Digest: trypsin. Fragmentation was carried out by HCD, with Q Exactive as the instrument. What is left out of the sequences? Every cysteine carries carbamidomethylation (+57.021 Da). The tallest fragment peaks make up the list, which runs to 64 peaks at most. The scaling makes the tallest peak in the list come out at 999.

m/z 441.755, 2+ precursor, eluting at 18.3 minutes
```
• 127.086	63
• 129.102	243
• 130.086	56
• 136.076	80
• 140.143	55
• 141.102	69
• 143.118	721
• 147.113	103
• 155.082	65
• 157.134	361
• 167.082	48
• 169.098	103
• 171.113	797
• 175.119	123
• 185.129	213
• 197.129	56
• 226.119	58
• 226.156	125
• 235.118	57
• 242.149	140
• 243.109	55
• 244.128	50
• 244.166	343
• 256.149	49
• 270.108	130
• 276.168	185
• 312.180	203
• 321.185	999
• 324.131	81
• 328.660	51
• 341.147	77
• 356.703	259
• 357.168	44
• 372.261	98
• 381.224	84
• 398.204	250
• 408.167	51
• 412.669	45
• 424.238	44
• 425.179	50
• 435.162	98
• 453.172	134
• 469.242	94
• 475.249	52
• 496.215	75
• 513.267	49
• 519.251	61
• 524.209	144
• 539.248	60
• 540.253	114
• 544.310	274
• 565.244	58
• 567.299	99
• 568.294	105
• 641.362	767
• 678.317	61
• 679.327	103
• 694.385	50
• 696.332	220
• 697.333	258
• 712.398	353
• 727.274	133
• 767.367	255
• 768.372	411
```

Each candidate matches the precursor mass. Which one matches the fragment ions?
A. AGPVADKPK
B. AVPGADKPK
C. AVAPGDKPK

AVAPGDKPK, candidate C.

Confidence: confident, 99%
Assigned peaks:
- 127.086: internal PG-CO
- 129.102: y1-H2O
- 130.086: y1-NH3
- 141.102: internal AP-CO
- 143.118: a2
- 147.113: y1
- 155.082: internal PG
- 169.098: internal AP
- 171.113: b2
- 226.119: internal APG
- 226.156: y2-H2O
- 242.149: b3
- 244.128: internal DK
- 244.166: y2
- 270.108: internal PGD
- 312.180: y6-H2O^2
- 321.185: y6^2
- 341.147: internal APGD
- 356.703: y7^2
- 372.261: y3
- 398.204: internal PGDK
- 544.310: y5
- 641.362: y6
- 694.385: y7-H2O
- 712.398: y7